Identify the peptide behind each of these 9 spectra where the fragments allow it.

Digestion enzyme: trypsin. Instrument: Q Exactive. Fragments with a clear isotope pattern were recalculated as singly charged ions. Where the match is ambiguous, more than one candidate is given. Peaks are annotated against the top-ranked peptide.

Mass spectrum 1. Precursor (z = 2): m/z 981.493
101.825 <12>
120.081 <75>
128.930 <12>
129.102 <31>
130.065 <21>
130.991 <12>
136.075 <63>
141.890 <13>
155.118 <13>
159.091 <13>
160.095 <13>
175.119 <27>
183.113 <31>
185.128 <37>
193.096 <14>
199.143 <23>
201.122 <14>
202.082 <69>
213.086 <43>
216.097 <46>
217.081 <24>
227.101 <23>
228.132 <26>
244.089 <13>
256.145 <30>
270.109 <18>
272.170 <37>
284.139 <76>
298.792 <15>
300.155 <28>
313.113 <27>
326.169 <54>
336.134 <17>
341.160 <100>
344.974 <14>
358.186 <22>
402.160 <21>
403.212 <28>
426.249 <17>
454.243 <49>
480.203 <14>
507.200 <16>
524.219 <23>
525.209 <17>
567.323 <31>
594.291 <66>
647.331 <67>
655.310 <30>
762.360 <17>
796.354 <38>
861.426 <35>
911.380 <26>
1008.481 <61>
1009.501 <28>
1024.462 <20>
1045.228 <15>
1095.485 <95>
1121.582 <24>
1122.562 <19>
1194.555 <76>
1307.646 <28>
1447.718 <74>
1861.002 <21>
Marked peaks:
120.081	imm F
175.119	y1
185.128	b2
272.170	y2
300.155	b3
326.169	int PDL
403.212	y3
647.331	y5
762.360	y6
861.426	y7
1008.481	y8
1121.582	y9
Likeliest peptide: IADTN[Deamidated]PDLIFVDIMMPR [tentative]; alternatively IADTNPDLIFVDIMMPR as its M+1 isotope [doubtful]
The 1 Da shift has two readings: isotope or deamidation.

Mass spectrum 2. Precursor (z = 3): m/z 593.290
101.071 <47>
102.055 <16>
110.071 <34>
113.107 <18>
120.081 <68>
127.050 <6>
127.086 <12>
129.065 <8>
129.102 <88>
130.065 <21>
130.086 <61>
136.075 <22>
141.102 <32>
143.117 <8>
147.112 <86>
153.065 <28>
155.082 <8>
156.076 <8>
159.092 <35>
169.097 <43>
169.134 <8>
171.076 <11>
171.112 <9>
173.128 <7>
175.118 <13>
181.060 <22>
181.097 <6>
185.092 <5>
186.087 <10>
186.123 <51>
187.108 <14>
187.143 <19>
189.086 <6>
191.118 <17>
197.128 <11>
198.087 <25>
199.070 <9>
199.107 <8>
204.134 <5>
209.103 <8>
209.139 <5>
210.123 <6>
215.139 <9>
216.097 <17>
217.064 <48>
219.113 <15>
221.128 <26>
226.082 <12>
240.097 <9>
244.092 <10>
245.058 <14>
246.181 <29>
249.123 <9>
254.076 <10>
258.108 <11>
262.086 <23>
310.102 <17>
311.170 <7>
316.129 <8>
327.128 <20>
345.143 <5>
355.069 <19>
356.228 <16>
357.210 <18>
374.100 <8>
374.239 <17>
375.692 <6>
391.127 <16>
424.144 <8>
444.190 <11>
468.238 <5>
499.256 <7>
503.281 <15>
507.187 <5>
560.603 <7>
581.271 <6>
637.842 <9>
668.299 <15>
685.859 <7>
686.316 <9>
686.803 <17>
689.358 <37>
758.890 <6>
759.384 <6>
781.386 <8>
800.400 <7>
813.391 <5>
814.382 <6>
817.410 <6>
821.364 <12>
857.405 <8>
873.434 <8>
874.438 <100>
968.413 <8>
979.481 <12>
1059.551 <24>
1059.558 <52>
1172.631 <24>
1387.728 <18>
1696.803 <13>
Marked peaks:
101.071	imm Q
102.055	imm E
129.102	y1-H2O
130.086	y1-NH3
147.112	y1
159.092	imm W
198.087	b2-CH4SO
245.058	b2-NH3
246.181	y2
262.086	b2
327.128	b3-CH4SO
356.228	y3-H2O
357.210	y3-NH3
374.100	b3-NH3
374.239	y3
391.127	b3
444.190	int QWE
503.281	y4
685.859	y11-NH3^2+
689.358	y5
758.890	y12^2+
800.400	y6-NH3
817.410	y6
857.405	y7-NH3
874.438	y7
1059.558	y8
1172.631	y9
1387.728	y11
Likeliest peptide: M[Oxidation]NENTIK[Carbamidomethyl]GQWEQVK [fairly confident]

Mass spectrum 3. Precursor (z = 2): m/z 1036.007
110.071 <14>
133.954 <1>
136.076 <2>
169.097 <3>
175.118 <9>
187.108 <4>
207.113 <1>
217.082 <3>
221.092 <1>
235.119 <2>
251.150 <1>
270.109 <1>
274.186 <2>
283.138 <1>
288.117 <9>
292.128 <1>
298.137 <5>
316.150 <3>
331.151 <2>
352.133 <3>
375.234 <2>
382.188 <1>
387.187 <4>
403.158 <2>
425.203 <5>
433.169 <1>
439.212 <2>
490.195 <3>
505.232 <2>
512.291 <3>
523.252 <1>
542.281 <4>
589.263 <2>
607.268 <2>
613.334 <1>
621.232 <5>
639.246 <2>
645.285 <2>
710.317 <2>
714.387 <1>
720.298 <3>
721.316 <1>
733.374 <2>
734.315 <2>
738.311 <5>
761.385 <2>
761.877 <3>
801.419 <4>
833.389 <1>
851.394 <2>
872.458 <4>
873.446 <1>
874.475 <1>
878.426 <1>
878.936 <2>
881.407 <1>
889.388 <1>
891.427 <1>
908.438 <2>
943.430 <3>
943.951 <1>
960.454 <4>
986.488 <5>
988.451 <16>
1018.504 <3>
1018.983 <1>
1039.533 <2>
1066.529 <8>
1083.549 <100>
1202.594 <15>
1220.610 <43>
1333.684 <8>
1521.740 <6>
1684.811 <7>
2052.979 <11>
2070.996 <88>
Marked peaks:
110.071	imm H
136.076	imm Y
169.097	b2-H2O
175.118	y1
187.108	b2
217.082	int SE
221.092	int YG
235.119	int HP
251.150	int IH
270.109	int SEA-H2O
274.186	y2
283.138	int PNA
288.117	int SEA
292.128	int AYG
298.137	b3-H2O
316.150	b3
352.133	int YGM
375.234	y3
382.188	int MIH
387.187	b4
439.212	int GMIH
512.291	y4
542.281	y10^2+
589.263	b6-H2O
607.268	b6
613.334	y5
710.317	a7
714.387	y6
720.298	b7-H2O
721.316	b14-NH3^2+
738.311	b7
761.385	y14^2+
801.419	y7
833.389	b8-H2O
851.394	b8
872.458	y8
878.426	y16^2+
960.454	a9
986.488	y9
988.451	b9
1066.529	y10-NH3
1083.549	y10
1202.594	y11-H2O
1220.610	y11
1333.684	y12
1521.740	y14
1684.811	y15
2070.996	p
Likeliest peptide: VSEAYGMIHPNASTTHTVR [leaning]

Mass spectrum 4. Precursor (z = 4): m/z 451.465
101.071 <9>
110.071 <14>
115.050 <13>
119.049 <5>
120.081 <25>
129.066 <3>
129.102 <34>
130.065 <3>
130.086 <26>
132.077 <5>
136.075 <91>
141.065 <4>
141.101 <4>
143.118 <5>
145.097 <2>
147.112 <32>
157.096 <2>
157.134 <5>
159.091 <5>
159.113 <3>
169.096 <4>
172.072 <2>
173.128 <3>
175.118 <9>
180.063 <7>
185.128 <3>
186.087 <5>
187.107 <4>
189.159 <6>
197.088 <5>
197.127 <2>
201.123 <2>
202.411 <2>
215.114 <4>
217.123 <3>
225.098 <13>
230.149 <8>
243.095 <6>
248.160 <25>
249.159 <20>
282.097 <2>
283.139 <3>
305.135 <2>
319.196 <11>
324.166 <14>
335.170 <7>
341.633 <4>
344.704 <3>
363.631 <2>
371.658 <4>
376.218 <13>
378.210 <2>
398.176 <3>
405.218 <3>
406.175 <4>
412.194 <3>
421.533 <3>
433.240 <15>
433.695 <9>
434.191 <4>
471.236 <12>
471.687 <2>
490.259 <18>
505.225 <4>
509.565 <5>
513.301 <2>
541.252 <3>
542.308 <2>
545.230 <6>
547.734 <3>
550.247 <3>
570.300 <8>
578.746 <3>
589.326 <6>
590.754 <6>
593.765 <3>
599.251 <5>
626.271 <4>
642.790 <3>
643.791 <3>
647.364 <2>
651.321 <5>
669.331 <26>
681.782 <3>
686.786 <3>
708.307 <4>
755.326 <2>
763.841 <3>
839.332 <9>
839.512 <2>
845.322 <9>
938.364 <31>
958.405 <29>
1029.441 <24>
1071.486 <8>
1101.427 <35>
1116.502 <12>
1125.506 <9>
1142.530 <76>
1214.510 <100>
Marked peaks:
101.071	imm Q
115.050	int GG
120.081	imm F
129.066	int GA
129.102	y1-H2O
130.086	y1-NH3
136.075	imm Y
141.101	int PA-CO
147.112	y1
157.096	int VG
169.096	int PA
172.072	int GGG
186.087	int GQ
217.123	y5^2+
230.149	y2-H2O
248.160	y2
249.159	a2
283.139	int GQP
319.196	y3
371.658	y8^2+
376.218	y4
433.240	y5
490.259	y6
550.247	y11-NH3^2+
589.326	y7
642.790	y13^2+
669.331	b7-H2O
755.326	y16-NH3^2+
763.841	y16^2+
1116.502	y11
1214.510	b11
Likeliest peptide: LYGGQPANFLDVGGGATK plus a calcium ion in place of two protons (+37.947 Da), site not determined [fairly confident]

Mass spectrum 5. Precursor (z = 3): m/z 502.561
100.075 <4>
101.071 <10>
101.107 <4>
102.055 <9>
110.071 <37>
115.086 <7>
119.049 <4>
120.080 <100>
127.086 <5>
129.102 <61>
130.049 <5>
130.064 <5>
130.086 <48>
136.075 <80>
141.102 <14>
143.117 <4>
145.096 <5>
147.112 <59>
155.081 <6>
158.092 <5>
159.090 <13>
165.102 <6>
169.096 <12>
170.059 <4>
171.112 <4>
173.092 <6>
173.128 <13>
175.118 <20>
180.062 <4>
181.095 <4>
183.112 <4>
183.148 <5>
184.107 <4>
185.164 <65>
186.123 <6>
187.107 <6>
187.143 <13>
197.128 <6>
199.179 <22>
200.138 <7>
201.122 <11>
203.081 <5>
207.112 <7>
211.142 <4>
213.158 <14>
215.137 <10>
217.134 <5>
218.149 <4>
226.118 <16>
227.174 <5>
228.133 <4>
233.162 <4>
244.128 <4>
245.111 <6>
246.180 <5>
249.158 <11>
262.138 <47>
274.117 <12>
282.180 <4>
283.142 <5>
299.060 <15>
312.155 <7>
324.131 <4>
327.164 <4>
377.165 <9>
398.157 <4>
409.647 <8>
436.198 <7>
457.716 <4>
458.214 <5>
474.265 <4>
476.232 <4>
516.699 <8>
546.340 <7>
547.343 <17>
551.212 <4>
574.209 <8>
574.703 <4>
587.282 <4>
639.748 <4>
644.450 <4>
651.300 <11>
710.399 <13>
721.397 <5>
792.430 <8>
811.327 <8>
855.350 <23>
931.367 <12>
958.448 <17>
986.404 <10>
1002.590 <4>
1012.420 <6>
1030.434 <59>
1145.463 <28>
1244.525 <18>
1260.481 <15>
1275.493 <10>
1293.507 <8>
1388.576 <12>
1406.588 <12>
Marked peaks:
101.107	imm K
129.102	y1-H2O
130.086	y1-NH3
136.075	imm Y
147.112	y1
185.164	a2
213.158	b2
244.128	y2-H2O
245.111	y2-NH3
262.138	y2
377.165	y3
476.232	y4
651.300	b6
1012.420	b9-H2O
1030.434	b9
1244.525	b11
1275.493	y11-H2O
1293.507	y11
1388.576	y12-H2O
1406.588	y12
Likeliest peptide: VLLTGEYTDVDDK with a calcium ion in place of two protons (+37.947 Da); the site is not settled [tentative]; alternatively VILTGEYTDVDDK with a calcium ion in place of two protons (+37.947 Da) (unlocalised) [tentative]
Leucine and isoleucine cannot be told apart here.

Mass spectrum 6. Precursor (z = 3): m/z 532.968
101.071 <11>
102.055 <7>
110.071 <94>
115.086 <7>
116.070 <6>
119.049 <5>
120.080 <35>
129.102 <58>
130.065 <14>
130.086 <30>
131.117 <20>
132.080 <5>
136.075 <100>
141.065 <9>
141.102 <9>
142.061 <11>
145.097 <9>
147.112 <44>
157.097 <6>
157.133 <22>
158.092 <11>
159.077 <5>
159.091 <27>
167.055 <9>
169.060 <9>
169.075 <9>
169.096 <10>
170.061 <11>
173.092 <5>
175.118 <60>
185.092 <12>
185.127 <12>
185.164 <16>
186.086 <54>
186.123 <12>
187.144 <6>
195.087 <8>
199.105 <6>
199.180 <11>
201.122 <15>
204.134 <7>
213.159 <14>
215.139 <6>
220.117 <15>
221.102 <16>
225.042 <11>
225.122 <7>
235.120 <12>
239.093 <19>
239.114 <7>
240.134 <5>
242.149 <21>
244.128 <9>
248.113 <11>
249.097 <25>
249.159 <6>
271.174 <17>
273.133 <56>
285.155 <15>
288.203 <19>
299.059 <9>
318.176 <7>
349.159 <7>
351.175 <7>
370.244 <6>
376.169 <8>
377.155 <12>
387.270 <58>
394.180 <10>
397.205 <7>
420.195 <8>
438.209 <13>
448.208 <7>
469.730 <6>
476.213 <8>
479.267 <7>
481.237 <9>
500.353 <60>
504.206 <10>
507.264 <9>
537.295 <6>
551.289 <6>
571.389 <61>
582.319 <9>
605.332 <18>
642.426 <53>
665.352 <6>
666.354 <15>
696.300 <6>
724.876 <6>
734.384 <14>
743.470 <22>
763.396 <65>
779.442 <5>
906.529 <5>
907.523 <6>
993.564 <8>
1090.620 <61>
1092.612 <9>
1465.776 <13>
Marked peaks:
101.071	imm Q
110.071	imm H
136.075	imm Y
145.097	int TA-CO
157.097	int PS-CO
157.133	int AI-CO
158.092	y1-NH3
173.092	int TA
175.118	y1
185.092	int PS
185.127	int AI
185.164	int IV-CO
213.159	int IV
225.122	b2-NH3
235.120	int HP
242.149	b2
244.128	int TAA
271.174	y2-NH3
288.203	y2
370.244	y3-NH3
387.270	y3
394.180	int QQH
479.267	a4
500.353	y4
507.264	b4
537.295	y10-NH3^2+
571.389	y5
605.332	y11-H2O^2+
642.426	y6
743.470	y7
906.529	y8
993.564	y9
1090.620	y10
1465.776	y13-H2O
Likeliest peptide: IQQHPSYTAAIVLR [leaning]

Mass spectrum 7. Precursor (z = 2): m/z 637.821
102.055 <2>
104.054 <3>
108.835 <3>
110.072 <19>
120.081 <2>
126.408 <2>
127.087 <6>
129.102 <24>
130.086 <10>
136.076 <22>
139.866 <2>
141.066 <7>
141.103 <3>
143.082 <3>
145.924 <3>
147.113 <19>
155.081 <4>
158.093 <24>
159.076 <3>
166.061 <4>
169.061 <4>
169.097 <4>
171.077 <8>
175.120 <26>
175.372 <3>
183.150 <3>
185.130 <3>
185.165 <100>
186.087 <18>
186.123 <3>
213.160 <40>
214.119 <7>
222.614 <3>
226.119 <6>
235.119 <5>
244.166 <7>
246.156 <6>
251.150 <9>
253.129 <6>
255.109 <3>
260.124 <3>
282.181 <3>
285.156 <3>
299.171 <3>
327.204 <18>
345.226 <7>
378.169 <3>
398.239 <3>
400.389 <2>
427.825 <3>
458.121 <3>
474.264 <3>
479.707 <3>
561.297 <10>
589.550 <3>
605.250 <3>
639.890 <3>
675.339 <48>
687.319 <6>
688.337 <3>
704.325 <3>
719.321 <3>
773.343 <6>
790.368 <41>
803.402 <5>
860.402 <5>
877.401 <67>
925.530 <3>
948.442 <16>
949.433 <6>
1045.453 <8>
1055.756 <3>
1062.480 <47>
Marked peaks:
102.055	imm E
141.066	int AS-H2O
158.093	y1-NH3
159.076	int AS
175.120	y1
185.165	a2
186.087	int NA
186.123	int VN-CO
213.160	b2
214.119	int VN
246.156	y2
285.156	int VNA
327.204	b3
345.226	y3
398.239	b4
474.264	y4
561.297	y5
675.339	y6
773.343	y7-NH3
790.368	y7
877.401	y8
948.442	y9
1045.453	y10-NH3
1062.480	y10
Likeliest peptide: LVNASN[Deamidated]NSEVAR [confident]

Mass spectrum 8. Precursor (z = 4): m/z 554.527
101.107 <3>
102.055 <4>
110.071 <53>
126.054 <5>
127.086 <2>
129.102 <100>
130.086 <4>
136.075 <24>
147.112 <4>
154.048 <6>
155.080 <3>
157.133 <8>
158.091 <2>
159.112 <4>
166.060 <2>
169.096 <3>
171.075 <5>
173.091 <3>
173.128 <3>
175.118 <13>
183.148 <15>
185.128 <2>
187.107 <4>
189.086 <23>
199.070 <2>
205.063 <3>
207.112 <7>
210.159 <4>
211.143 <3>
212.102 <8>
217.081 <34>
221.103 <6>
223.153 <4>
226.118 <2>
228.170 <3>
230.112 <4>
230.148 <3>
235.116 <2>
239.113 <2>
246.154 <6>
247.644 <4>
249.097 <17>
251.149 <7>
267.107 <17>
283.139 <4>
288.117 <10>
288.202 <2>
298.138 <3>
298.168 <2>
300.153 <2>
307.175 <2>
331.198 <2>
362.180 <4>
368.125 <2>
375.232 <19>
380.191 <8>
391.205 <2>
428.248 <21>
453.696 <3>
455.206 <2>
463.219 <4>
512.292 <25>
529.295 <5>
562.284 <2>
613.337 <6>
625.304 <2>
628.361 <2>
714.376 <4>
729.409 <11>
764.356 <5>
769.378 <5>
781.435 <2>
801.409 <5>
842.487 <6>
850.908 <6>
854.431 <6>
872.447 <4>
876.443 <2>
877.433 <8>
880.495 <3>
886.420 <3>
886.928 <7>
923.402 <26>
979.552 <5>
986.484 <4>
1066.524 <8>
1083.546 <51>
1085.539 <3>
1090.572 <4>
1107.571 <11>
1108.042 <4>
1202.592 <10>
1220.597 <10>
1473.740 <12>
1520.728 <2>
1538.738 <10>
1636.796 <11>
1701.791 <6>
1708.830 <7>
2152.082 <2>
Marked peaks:
101.107	a1
102.055	imm E
110.071	imm H
136.075	imm Y
158.091	y1-NH3
175.118	y1
210.159	b2-H2O
211.143	b2-NH3
228.170	b2
247.644	y4-H2O^2+
283.139	int PNA
288.117	int SEA
298.168	y5-H2O^2+
307.175	y5^2+
368.125	int YGM[Oxidation]
375.232	y3
455.206	int GM[Oxidation]IH
512.292	y4
613.337	y5
714.376	y6
769.378	y14^2+
801.409	y7
850.908	y15^2+
854.431	y8-H2O
872.447	y8
877.433	y16-H2O^2+
886.420	y16^2+
986.484	y9
1066.524	y10-NH3
1083.546	y10
1108.042	p^2+
1202.592	y11-H2O
1220.597	y11
1473.740	y14-CH4SO
1520.728	y14-NH3
1538.738	b15-CH4SO
1636.796	y15-CH4SO
Likeliest peptide: KVSEAYGM[Oxidation]IHPNASTTHTVR [leaning]

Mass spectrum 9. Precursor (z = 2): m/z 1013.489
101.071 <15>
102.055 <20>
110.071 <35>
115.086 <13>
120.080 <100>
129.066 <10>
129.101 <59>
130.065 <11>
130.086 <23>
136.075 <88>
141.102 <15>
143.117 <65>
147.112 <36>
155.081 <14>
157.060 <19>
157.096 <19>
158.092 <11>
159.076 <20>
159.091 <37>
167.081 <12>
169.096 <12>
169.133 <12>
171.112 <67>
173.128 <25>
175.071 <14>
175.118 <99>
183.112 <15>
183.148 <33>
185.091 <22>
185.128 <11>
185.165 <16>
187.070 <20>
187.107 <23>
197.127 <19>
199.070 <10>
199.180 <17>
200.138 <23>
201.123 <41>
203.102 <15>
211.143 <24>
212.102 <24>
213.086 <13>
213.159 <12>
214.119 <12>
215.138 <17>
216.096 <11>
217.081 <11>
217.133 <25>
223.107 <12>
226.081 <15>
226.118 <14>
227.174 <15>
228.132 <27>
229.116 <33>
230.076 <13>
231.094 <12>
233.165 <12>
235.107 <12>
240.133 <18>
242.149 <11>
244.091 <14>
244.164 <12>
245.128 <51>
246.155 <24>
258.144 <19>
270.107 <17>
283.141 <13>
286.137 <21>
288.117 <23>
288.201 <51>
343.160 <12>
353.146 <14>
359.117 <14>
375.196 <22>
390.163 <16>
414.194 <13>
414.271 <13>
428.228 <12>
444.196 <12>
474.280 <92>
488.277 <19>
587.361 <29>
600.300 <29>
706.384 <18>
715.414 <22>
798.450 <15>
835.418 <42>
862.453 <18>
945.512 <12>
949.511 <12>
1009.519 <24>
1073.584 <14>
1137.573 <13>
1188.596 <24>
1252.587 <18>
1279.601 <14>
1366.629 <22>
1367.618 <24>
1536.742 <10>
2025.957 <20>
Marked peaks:
102.055	imm E
120.080	imm F
129.101	a2
157.096	b2
158.092	y1-NH3
175.118	y1
246.155	y2
258.144	a3
270.107	int GET-H2O
286.137	b3
288.117	int GET
375.196	y3
488.277	y4
706.384	y6
835.418	y7
1279.601	y11
1366.629	y12
1536.742	y14
Likeliest peptide: VGETTGLSDSEIEAFIEAR as its M+2 isotope [fairly confident]